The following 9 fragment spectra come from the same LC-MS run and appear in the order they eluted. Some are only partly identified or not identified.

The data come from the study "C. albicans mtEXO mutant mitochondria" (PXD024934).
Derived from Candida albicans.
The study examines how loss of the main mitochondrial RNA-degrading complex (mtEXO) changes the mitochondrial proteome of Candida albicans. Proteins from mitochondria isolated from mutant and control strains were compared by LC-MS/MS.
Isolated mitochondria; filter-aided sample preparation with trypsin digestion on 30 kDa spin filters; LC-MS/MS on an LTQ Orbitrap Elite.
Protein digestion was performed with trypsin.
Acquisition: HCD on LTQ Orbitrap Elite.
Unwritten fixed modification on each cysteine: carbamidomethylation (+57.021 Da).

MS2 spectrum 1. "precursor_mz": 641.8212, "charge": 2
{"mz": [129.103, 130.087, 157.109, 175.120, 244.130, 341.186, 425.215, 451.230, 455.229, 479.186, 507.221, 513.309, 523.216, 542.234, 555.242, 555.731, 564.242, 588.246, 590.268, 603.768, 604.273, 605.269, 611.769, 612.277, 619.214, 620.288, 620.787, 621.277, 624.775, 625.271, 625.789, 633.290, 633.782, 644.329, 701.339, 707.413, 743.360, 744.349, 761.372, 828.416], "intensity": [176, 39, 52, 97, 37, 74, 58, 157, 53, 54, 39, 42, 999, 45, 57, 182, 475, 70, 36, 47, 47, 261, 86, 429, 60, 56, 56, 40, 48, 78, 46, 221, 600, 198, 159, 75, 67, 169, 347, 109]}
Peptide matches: {"PDKNPSPEAAEK": "unlikely, 35%"}
Ions assigned: y1-H2O 129.103, y1-NH3 130.087, b3 341.186, b4 455.229, y6 644.329, y8 828.416

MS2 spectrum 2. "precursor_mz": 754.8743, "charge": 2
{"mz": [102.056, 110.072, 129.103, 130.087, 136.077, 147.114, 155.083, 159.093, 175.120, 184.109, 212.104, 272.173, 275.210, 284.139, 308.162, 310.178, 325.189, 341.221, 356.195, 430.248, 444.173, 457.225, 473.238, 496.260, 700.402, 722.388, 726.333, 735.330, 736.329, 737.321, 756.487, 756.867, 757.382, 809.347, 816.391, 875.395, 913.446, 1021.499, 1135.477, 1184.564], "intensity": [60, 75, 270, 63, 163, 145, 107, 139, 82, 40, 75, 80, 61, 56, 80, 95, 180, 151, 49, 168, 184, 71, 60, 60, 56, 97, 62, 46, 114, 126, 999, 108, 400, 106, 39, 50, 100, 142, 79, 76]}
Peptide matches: {"NPIYPSDPNDVKK, carrying a sodium ion in place of a proton (+21.982 Da) at an undetermined site": "probable, 90%"}
Ions assigned: y1-H2O 129.103, y1-NH3 130.087, immonium Y 136.077, y1 147.114, a2 184.109, b2 212.104, y2 275.210, b3-NH3 308.162, b3 325.189, y6 700.402, b7 809.347, y9 1021.499, b10 1135.477, y10 1184.564

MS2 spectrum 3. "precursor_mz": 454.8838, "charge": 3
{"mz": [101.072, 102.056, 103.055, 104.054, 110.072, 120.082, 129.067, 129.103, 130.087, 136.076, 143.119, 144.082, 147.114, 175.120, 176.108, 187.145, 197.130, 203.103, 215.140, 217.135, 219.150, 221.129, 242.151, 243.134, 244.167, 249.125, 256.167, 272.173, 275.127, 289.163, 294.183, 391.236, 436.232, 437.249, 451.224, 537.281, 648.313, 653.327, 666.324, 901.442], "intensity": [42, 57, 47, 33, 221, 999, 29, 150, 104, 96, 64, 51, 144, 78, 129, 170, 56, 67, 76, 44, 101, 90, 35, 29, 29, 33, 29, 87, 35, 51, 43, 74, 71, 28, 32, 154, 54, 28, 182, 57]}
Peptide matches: {"FTEDGFHHPFK picked at isotope +1": "possible, 55%"}
Ions assigned: immonium E 102.056, immonium H 110.072, immonium F 120.082, y1-H2O 129.103, y1-NH3 130.087, y1 147.114, a2 221.129, b2 249.125, internal HH 275.127, y2 294.183, y3 391.236, y5-NH3 648.313

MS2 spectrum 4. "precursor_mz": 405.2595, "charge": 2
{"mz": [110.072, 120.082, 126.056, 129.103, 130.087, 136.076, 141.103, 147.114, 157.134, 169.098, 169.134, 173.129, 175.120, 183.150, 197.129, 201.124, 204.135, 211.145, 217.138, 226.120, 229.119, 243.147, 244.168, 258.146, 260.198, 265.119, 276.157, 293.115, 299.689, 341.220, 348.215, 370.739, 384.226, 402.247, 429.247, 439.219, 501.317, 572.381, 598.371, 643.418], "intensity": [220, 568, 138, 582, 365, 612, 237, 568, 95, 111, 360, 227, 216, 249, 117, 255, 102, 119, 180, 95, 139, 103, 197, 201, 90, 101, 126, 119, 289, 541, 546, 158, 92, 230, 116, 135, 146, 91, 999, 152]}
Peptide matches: {"IPPVGIGR picked at isotope +1": "confident, 99%"}
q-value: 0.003
Ions assigned: y1 175.120, a2 183.150, b2 211.145, y6 2+ 299.689, y7 2+ 348.215, y4 402.247, y5 501.317, y6 598.371

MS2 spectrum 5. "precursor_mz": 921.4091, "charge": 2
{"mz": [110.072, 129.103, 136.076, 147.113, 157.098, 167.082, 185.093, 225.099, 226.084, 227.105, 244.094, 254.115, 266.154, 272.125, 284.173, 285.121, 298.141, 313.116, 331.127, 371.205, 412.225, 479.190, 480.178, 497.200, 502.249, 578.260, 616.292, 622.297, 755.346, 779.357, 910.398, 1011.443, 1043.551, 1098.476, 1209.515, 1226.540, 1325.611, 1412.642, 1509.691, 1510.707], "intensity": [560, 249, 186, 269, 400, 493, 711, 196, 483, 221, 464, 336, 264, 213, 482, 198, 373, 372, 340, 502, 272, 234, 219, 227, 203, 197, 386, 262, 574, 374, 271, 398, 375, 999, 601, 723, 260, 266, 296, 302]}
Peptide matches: {"ENSPSVQSTMYNMSHK picked at isotope +2": "confident, 99%"}
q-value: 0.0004
Ions assigned: immonium H 110.072, y1-H2O 129.103, immonium Y 136.076, y1 147.113, internal SP-CO 157.098, internal SP-H2O 167.082, internal SP 185.093, internal SH 225.099, b2-H2O 226.084, b2 244.094, internal SPS-H2O 254.115, internal SPS 272.125, y2 284.173, b3-H2O 313.116, b3 331.127, y3 371.205, b5-H2O 497.200, y4 502.249, y5 616.292, y13 2+ 755.346, y6 779.357, y7 910.398, y8 1011.443, y9 1098.476, y10-NH3 1209.515, y10 1226.540, y11 1325.611, y12 1412.642, y13 1509.691, y13 isotope 1510.707

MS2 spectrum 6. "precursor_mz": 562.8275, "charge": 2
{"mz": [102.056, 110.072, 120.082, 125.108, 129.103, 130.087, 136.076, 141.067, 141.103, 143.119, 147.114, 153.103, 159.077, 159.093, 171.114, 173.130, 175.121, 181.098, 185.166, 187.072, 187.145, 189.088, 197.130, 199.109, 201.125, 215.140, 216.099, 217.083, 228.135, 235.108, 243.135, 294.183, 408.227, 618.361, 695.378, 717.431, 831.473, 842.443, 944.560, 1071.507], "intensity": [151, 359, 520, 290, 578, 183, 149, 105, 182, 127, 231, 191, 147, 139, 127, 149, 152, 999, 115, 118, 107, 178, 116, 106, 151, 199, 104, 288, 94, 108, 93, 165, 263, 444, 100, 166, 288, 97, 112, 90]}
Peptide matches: {"LSTLLYDGIK picked at isotope +2": "unlikely, 25%"}
Ions assigned: y1-H2O 129.103, y1-NH3 130.087, immonium Y 136.076, y1 147.114, a2 173.130, b2 201.125

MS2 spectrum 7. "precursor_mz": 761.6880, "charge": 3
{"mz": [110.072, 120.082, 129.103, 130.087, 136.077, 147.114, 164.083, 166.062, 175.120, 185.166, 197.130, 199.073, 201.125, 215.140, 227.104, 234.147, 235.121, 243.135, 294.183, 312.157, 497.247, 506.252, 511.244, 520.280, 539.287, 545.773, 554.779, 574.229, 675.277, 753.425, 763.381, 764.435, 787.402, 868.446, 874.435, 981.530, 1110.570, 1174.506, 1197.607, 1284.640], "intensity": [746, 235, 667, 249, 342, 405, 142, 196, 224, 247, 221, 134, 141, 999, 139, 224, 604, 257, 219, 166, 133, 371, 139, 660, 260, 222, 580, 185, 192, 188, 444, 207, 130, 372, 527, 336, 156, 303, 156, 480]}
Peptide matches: {"N(+0.98)GTYHTIVGDDPHSFFTGTSK picked at isotope +1": "probable, 85%"}
Ions assigned: immonium H 110.072, immonium F 120.082, y1-H2O 129.103, y1-NH3 130.087, immonium Y 136.077, y1 147.114, y2 234.147, y6-NH3 2+ 312.157, y9-H2O 2+ 497.247, y9 2+ 506.252, y10-H2O 2+ 545.773, y10 2+ 554.779, b5 574.229, b6 675.277, y7 787.402, y8 874.435, b11 1174.506

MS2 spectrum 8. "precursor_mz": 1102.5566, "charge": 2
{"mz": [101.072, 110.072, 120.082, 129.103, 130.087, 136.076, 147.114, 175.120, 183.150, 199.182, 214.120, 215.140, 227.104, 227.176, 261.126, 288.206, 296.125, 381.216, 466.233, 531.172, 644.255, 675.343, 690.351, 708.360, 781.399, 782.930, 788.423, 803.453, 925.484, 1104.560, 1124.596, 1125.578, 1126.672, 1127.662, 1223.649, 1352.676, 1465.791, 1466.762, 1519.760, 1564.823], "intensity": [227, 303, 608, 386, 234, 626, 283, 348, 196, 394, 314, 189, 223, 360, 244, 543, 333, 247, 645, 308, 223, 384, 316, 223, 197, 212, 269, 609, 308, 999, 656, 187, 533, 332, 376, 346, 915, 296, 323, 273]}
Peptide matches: {"LITASDN(+0.98)DSCPLILTWDLR": "likely, 70%", "LITASDNDSCPLILTWDLR picked at isotope +1": "unlikely, 15%"}
Ions assigned, taking the likeliest candidate: y1 175.120, a2 199.182, b2 227.176, y2 288.206, y5 690.351, y6 803.453, y9 1126.672

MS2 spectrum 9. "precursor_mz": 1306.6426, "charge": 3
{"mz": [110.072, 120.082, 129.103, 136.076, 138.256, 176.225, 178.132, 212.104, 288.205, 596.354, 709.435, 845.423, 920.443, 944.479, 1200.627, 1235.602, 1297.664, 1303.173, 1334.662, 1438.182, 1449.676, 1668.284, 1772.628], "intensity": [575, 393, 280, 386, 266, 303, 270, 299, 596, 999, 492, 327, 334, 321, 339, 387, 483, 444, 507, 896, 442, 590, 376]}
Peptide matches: {"NPYLRVLGYQTDIDNGANGQGIIFSEEEEEEFLR picked at isotope +2": "unlikely, 20%", "VDPTGLSCIVPMASHVDQTEHDLDVVVTEQGLADLR picked at isotope +1": "unlikely, 10%"}
Ions assigned, taking the likeliest candidate: immonium F 120.082, immonium Y 136.076, b2 212.104, y2 288.205, y32 3+ 1235.602, b30-NH3 2+ 1668.284